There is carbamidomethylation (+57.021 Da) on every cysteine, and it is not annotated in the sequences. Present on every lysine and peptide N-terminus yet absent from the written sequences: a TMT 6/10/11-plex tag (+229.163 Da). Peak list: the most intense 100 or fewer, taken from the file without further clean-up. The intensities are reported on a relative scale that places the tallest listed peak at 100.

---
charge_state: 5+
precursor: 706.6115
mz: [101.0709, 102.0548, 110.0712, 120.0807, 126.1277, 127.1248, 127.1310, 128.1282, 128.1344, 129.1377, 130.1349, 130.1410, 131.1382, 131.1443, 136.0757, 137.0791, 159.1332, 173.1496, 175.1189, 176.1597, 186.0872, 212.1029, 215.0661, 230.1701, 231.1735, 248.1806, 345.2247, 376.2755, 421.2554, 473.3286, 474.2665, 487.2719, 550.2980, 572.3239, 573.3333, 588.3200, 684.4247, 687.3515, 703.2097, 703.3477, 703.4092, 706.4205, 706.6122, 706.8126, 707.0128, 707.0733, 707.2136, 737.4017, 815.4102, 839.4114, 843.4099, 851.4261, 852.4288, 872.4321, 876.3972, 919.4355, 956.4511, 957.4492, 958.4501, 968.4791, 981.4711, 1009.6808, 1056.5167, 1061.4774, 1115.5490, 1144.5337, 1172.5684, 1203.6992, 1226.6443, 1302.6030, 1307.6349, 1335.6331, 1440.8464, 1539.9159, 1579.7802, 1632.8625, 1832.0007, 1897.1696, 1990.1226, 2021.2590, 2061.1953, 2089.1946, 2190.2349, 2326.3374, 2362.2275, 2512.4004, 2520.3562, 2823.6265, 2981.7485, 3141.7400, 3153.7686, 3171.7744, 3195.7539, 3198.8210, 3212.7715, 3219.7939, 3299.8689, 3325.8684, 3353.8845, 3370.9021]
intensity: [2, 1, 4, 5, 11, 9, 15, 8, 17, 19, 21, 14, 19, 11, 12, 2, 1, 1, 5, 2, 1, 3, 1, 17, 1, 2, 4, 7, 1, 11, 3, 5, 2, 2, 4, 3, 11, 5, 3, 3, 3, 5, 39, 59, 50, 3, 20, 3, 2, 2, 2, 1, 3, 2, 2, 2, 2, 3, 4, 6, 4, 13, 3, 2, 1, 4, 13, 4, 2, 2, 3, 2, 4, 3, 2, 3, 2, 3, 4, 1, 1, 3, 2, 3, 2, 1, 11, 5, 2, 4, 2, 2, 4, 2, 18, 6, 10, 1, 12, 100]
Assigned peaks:
y(1)	376.2755
y(4)	1009.6808
y(8)	1440.8464
y(9)	1539.9159
y(10)	1897.1696
y(13)	2326.3374
y(15)	2512.4004
y(19)	3198.8210
b(7)	1203.6992
b(10)	1632.8625
b(11)	1990.1226
b(12)	2089.1946
b(13)	2190.2349
b(16)	2520.3562
b(19)	3153.7686
a(12)	2061.1953
prec-NH3 5+	703.2097
prec 5+	706.6122
imm(Q)	101.0709
imm(E)	102.0548
imm(Y)	136.0757
whole tag	230.1701
tag reporter	126.1277
tag reporter	127.1248
tag reporter	127.1310
tag reporter	128.1282
tag reporter	128.1344
tag reporter	129.1377
tag reporter	130.1349
tag reporter	130.1410
tag reporter	131.1382
tag reporter	131.1443
imm(Y) isotope	137.0791
whole tag isotope	231.1735
prec-NH3 5+ isotope	703.4092
prec 5+ isotope	706.8126
prec 5+ 2nd isotope	707.0128
prec 5+ 3rd isotope	707.2136
Interpretation: TSEKLGEWNEKVTQSDLYKK
Confidence in the match: almost certain, 99%
Close rivals: none
Calculated monoisotopic mass: 3528.0214 Da
Precursor error: -0.1 ppm
Backbone bonds with an ion: 9 of 19
Source protein: Tumor protein D54 (TPD52L2, O43399)
Precursor neutral mass: 3528.021 Da

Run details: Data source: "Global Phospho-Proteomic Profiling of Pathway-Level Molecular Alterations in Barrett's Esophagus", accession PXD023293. Species of origin: Homo sapiens. Sample details: material: esophageal biopsy; multiplexed: Barrett's esophagus, paired adjacent normal and non-Barrett's control biopsies. Enzyme: trypsin. Instrument used: Q Exactive HF-X. Where isotope peaks gave a fragment's charge, it was converted to its singly charged m/z.